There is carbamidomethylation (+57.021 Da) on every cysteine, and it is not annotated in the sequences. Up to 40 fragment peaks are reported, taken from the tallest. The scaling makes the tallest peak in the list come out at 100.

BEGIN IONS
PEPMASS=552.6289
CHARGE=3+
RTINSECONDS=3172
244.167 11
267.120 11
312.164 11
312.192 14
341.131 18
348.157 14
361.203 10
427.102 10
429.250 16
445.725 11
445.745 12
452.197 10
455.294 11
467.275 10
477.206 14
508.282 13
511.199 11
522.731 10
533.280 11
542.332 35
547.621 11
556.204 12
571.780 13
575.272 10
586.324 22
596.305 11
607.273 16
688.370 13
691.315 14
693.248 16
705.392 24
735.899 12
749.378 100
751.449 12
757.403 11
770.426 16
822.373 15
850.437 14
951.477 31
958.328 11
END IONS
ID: SKNVLYTTYDNLPK (0.99)
Modifications: none; Elemental formula: C75H118N18O24; Backbone bonds with an ion: 7 of 13; Protein's organism: Flavobacterium johnsoniae; Residues whose order the peaks leave open: S1-V4, D10-L12, P13-K14
Interpreted peaks: y6 at 749.378; b5 at 542.332; y8 at 951.477; b6 at 705.392; y5 at 586.324; b4 at 429.250; y7 at 850.437; b6-NH3 at 688.370; y2 at 244.167; b3-H2O at 312.164

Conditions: The sample was taken from Flavobacterium johnsoniae. Sample conditions: medium: CYE medium. Digest: trypsin. Instrument used: timsTOF Pro.